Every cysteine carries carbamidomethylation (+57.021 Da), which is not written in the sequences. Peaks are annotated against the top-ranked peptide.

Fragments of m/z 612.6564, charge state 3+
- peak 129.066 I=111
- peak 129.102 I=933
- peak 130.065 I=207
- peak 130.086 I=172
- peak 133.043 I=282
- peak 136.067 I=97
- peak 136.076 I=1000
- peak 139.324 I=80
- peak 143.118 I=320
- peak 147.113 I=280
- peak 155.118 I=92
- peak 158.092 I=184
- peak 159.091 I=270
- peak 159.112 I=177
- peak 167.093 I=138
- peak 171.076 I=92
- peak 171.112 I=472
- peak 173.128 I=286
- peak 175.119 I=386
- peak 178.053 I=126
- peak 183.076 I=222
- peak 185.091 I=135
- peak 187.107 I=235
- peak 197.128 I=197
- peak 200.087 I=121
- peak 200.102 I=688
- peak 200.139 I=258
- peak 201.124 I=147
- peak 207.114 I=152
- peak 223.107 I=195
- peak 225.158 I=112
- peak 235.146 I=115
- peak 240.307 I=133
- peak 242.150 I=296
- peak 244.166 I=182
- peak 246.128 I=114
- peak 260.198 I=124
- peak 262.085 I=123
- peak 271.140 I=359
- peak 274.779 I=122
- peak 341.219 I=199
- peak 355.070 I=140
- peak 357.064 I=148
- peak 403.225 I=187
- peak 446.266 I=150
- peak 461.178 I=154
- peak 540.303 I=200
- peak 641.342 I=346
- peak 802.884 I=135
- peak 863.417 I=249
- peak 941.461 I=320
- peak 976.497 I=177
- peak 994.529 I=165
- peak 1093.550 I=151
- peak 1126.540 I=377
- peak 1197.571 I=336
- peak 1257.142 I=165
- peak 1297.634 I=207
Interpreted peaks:
158.092 y1-NH3
159.091 W immonium
175.119 y1
183.076 b2-NH3
200.102 b2
242.150 int AVA
271.140 b3
341.219 int AVAV
403.225 y3
641.342 y5
941.461 y7
1126.540 y9
1197.571 y10
Candidates: {"AQAVAVVAGQNWTHLDR": "99%"}
Intensity explained: 31%
Bonds covered: 8 of 16
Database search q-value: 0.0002
Source protein: Transglutaminase-like domain-containing protein (RRG08_000177, A0AAE1D529)
Position in protein: 1246-1262
Neutral mass: 1834.947 Da
Order not shown by the fragments: A1-Q2, V4-V7, G9-Q10, N11-W12, T13-H14, L15-D16

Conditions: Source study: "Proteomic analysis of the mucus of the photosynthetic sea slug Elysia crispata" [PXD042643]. Sample from Elysia crispata. Experimental condition: material: mucus; time: adult. Proteins were subjected to digestion with trypsin. Instrument used: Q Exactive. Fragmentation used: HCD.